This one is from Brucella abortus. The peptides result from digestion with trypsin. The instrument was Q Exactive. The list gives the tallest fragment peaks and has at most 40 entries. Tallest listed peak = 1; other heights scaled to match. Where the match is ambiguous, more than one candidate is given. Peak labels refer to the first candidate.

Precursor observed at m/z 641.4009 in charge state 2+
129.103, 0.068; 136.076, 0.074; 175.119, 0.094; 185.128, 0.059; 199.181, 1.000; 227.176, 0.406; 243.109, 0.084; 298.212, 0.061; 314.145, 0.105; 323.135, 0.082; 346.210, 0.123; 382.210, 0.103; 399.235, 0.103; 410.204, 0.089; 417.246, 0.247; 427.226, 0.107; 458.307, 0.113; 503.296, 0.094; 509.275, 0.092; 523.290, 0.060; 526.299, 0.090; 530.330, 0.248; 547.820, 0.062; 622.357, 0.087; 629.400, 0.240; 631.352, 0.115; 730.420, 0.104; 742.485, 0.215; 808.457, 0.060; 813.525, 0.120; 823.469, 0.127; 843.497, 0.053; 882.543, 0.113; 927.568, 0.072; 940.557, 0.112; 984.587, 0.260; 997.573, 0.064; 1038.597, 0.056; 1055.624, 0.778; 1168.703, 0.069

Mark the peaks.
- y1-H2O, 129.103
- int. IA, 185.128
- a2, 199.181
- b2, 227.176
- int. AGN, 243.109
- b3, 298.212
- int. AGNA, 314.145
- y3, 346.210
- y4-H2O, 399.235
- y4, 417.246
- b6-NH3, 523.290
- y5, 530.330
- y6, 629.400
- y7, 742.485
- y8, 813.525
- y9, 927.568
- y10, 984.587
- y11-NH3, 1038.597
- y11, 1055.624
- y12, 1168.703

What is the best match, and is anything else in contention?
IIAGNALVIAAQK
How sure: 99%
Likely interfering peptide: EGPGPLVQSLAGR [z=2] - y1 175.119, y5 503.296, y6 631.352, y7 730.420, y9 940.557